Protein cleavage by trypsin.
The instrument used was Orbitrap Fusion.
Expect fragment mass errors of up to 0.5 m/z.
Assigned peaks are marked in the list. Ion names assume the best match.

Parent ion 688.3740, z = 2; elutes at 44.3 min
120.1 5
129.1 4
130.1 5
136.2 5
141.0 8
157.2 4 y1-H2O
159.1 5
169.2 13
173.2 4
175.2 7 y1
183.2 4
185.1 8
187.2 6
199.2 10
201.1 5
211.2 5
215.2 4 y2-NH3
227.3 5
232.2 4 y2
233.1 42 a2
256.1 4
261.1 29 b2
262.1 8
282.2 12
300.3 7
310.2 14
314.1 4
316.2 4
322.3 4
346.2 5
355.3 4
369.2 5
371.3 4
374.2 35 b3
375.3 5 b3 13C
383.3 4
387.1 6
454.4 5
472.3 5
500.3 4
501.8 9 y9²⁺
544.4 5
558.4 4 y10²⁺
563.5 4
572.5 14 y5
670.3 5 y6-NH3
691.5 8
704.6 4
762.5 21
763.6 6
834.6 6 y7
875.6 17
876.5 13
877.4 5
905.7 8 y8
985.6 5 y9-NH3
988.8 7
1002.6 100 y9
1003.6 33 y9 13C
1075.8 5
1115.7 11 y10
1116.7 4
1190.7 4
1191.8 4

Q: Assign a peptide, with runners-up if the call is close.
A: M[+15.9949]IIPAFDLINGR
ID confidence: very high, 99%
Also possible: none close

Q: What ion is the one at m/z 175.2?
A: At m/z 175.2 the ion is y1, which denotes the last residue (R), charge 1+.